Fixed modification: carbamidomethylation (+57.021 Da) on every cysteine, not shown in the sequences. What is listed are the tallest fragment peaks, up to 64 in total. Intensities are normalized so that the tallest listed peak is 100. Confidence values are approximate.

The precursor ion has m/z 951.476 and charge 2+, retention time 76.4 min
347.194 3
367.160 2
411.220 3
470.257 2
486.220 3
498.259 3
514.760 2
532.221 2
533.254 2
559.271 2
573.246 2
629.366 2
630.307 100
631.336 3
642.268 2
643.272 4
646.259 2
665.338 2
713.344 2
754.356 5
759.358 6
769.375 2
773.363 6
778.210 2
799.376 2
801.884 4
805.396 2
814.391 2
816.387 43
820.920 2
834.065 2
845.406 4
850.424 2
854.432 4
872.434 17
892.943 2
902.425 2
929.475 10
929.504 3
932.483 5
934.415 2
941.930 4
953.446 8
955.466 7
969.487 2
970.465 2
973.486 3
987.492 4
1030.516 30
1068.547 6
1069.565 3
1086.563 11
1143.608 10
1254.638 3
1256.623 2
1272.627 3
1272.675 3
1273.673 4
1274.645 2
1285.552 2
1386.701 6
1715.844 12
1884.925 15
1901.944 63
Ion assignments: y3+ +AEK 347.194; y5+ +AD 533.254; y6+ +P 630.307; y7+ +W 816.387; y8+ +L 929.475; y9+ +T 1030.516; y10+ +L 1143.608; y12+ +DQ 1386.701; y14++ +SE 801.884; y15+ +L 1715.844; b7+ 759.358; b8+ +L 872.434; b9+ +T 973.486; b10+ +L 1086.563; b11+ +W 1272.627; y16-H2O++ 892.943; b5-H2O+ 498.259; b8-H2O+ 854.432; b9-H2O+ 955.466; b10-H2O+ 1068.547; b11-H2O+ 1254.638; prec+ 1901.944; int EDQL 486.220
Proposed peptide: VSLSEDQLTLWPADAEK (prob. 0.99)
Modifications: none
Molecular formula: C84H132N20O30
Calculated monoisotopic mass: 1900.9418 Da
Share of listed intensity explained: 74%
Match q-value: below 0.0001
Measured neutral mass: 1900.937 Da

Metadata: Proteins were digested with trypsin. The mass spectrometer was timsTOF Pro.